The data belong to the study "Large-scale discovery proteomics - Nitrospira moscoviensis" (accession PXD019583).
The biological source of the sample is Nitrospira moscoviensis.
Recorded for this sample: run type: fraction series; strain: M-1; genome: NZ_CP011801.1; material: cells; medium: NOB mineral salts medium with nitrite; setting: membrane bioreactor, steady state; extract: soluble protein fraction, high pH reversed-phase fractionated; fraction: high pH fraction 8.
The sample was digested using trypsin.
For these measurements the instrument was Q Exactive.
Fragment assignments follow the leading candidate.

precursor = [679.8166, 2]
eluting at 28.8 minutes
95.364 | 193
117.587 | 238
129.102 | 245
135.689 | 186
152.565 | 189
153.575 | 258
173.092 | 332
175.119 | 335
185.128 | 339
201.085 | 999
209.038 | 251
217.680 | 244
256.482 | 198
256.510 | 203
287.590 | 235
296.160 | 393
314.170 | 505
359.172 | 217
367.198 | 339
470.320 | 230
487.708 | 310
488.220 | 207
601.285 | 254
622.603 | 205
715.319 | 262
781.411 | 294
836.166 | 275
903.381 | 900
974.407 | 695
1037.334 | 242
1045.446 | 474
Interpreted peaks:
  173.092 a2
  175.119 y1
  185.128 int. AL
  201.085 b2
  296.160 b3-H2O
  314.170 b3
  367.198 b4-H2O
  487.708 y9^2+
  601.285 y5
  715.319 y6
  903.381 y8
  974.407 y9
  1045.446 y10
Interpretation: EALAAGMNHTMGR
Match probability: 0.99
Molecular formula: C54H91N19O18S2 | Precursor error: -3.3 ppm | Intensity explained: 60% | Taxon: Nitrospira moscoviensis | Residues whose order the peaks leave open: E1-A2, G6-M7, H9-G12